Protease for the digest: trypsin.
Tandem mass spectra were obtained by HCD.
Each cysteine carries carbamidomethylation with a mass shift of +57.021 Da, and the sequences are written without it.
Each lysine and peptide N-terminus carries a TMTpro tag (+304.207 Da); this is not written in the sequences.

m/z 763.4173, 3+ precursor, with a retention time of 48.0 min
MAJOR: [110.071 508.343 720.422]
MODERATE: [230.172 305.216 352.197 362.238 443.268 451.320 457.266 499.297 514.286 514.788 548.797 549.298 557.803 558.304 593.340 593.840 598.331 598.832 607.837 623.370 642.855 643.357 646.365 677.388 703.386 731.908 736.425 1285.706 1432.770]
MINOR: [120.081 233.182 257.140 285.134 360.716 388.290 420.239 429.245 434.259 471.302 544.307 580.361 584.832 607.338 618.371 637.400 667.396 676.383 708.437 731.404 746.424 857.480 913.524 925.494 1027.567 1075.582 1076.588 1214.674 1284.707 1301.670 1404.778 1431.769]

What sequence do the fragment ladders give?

The precursor ion at m/z 763.4173 carries charge 3+, so its neutral mass is 2287.230 Da.

y fragments, read from the C-terminus, starting with one water and one proton (19.018):
y1 451.320: +432.302 = K(+304.21)
y2 508.343: +57.023 = G
y3 623.370: +115.027 = D
y4 720.422: +97.052 = P
y5 857.480: +137.058 = H
y7 1075.582: +218.102 = possibly A + F (order not shown)
Step from the final y ion to the whole peptide (MH+): 1212.66 = a gap that this step does not resolve

b fragments, read from the N-terminus, starting with one proton (1.007):
b1 362.238: +361.231 = G with the terminal +304.21
b2 499.297: +137.059 = H
b3 646.365: +147.068 = F
b4 703.386: +57.021 = G
b6 913.524: +210.138 = possibly L/I + P (order not shown)
b7 1027.567: +114.043 = N
b 1284.707: +257.140 = possibly R + T (order not shown)
b 1431.769: +147.062 = F

Across the two ladders, b 1027.567 to the complement of y 1075.582: 186.10 = possibly W, or S + V (order not shown)
Across the two ladders, b 1284.707 to the complement of y 1075.582: 71.04 = A

Together the steps give GHFG[210.138 Da]N[186.10 Da]AFHPDGK, with each open stretch written as its mass.

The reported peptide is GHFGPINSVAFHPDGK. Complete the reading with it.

PI weighs 210.137, for the gap of 210.138.
SV weighs 186.100, for the gap of 186.10.
Total: 2287.236 Da calculated, 2287.230 Da from the precursor.

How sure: 99%
Peaks accounted for:
451.32	y1
508.34	y2
623.37	y3
720.42	y4
360.72	y4(2+)
857.48	y5
429.25	y5(2+)
1075.58	y7
362.24	b1
499.30	b2
646.37	b3
703.39	b4
352.20	b4(2+)
913.52	b6
457.27	b6(2+)
1027.57	b7
514.29	b7(2+)
557.80	b8(2+)
607.34	b9(2+)
1284.71	b10
642.86	b10(2+)
1431.77	b11
420.24	y5-H2O(2+)
548.80	b8-H2O(2+)
598.33	b9-H2O(2+)
471.30	a2
618.37	a3
257.14	int HF-CO
285.13	int HF
110.07	H immonium
120.08	F immonium
305.22	tag ion
514.79	b7(2+)+i
549.30	b8-H2O(2+)+i
558.30	b8(2+)+i
598.83	b9-H2O(2+)+i
607.84	b9(2+)+i
643.36	b10(2+)+i
1076.59	y7+i